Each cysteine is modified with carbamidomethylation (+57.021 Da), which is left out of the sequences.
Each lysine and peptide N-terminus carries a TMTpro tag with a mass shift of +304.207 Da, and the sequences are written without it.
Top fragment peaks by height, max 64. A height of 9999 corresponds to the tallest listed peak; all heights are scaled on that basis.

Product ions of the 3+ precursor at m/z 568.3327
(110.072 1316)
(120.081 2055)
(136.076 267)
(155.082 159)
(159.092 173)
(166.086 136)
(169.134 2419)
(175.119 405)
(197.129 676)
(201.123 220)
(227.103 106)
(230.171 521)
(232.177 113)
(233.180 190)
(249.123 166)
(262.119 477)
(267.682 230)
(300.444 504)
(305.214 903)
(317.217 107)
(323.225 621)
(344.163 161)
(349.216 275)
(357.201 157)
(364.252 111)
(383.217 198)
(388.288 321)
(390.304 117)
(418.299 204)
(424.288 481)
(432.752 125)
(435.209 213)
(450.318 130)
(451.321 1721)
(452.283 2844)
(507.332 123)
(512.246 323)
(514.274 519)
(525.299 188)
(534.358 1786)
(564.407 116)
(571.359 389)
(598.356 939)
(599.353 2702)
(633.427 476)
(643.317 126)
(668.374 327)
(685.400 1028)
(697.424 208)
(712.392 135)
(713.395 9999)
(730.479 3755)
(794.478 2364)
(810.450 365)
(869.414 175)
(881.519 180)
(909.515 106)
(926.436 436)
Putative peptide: FFNPVPVM(+15.99)K - 99%
Modified residues: oxidation on M8
Chemical formula: C69[13C]14H129N13[15N]4O18S
Calculated mass: 1701.9773 Da
Mass error: -0.6 ppm
Backbone bonds with an ion: 8 of 8
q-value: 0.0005
Protein match: Hydroxyacyl-coenzyme A dehydrogenase, mitochondrial (HADH, Q16836)
Position in protein: 171-179
Taxon: Homo sapiens
Precursor neutral mass: 1701.976 Da
Specificity: one end was not made by the enzyme
Interpreted peaks:
mz,ion
451.321,y1
598.356,y2
697.424,y3
349.216,y3^2+
794.478,y4
452.283,b1
599.353,b2
713.395,b3
810.450,b4
909.515,b5
534.358,y2-CH4SO
633.427,y3-CH4SO
317.217,y3-CH4SO^2+
730.479,y4-CH4SO
424.288,a1
571.359,a2
685.400,a3
881.519,a5
169.134,int. PV-CO
197.129,int. PV
262.119,int. FN
344.163,int. PVM(+15.99)
120.081,F immonium
305.214,cleaved tag

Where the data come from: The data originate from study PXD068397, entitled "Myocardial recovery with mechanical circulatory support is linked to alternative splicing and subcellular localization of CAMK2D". The origin of the sample is Homo sapiens. The protease here was trypsin. Instrument | Q Exactive HF-X. The software merged each recognised isotope cluster into one peak at charge 1.